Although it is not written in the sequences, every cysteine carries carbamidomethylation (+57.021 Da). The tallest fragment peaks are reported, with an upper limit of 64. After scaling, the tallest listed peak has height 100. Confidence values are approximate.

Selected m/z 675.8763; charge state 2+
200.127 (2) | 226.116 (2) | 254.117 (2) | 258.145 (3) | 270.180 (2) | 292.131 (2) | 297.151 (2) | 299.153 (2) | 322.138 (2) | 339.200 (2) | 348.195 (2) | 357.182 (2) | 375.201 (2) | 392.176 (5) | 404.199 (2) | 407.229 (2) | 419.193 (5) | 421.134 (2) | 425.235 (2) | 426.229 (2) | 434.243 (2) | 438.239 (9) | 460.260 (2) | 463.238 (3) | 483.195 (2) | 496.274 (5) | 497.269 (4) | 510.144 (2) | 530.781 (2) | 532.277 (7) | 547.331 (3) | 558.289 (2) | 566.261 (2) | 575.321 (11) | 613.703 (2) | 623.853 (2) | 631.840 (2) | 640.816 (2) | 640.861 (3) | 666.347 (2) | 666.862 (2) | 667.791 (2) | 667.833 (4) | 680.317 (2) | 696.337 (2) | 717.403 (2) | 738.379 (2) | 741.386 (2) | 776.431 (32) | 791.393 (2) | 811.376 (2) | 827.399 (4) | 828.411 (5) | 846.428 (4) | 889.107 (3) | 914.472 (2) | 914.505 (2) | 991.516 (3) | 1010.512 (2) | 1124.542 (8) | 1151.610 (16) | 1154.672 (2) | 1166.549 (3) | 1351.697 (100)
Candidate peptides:
  AKDFLPQIYQK	high
Mods: none; Calculated monoisotopic mass: 1349.7343 Da; Share of listed intensity explained: 25%; Cleavages seen: 3 of 10; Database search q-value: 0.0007; Stretches of unproven order: A1-K2, D3-L5, P6-I8, Y9-K11
Ion assignments: y2-NH3 at 258.145, b3-H2O at 297.151, int. LPQ at 339.200, y3 at 438.239, b5-NH3 at 558.289, b5 at 575.321, y10-NH3 2+ at 631.840, parent-H2O 2+ at 666.862, y6 at 776.431, y9 at 1151.610

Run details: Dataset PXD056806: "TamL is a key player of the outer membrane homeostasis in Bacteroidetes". Organism(s): Flavobacterium johnsoniae. Experimental condition: medium: CYE medium. Digestion of the proteins employed trypsin. MS instrument: timsTOF Pro.